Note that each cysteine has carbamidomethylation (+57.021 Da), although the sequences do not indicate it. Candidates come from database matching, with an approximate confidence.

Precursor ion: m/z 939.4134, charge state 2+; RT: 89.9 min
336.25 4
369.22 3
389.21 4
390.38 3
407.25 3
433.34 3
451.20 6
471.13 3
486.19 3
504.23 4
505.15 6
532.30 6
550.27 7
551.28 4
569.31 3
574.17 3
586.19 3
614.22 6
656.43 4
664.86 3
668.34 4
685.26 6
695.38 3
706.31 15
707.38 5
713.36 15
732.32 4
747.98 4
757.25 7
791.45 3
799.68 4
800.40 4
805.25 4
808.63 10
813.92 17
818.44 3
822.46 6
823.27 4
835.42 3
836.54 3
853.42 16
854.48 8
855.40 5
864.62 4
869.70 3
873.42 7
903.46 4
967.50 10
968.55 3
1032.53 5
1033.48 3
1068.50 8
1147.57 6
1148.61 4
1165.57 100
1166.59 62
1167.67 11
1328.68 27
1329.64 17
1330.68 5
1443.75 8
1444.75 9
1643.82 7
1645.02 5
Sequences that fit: {"VDGYDYPTNFRDSITD": 0.99}
PTMs: none | Monoisotopic mass: 1876.8115 Da | Protein match: Meiotically up-regulated gene 64 protein (mug64, Q10253) | Taxon: Schizosaccharomyces pombe | Observed mass: 1876.812 Da | Termini: one end was not made by the enzyme | Order not fixed by the main ion series: V1-Y6, R11-I14, T15-D16
Explained peaks:
y6: 706.31
y7: 853.42
y8: 967.50
y9: 1068.50
y10: 1165.57
b6: 713.36
b14: 1643.82
y7-H2O: 835.42
y10-H2O: 1147.57
b6-H2O: 695.38
a4: 407.25
a6: 685.26
y11 or b11: 1328.68
y12 or b12: 1443.75
y6 M+1: 707.38
y7 M+1: 854.48
y8 M+1: 968.55
y10 M+1: 1166.59
b14 M+1: 1645.02

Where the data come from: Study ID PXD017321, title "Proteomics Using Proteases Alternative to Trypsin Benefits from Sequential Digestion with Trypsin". The biological material was derived from Schizosaccharomyces pombe OY26. The sample: strain: oy26; material: whole cell lysate; extract: in-gel digest with GluC. Proteins were subjected to digestion with Glu-C. Tandem mass spectra were obtained on LTQ Orbitrap Elite by means of CID fragmentation. Expect fragment mass errors of up to 0.5 m/z.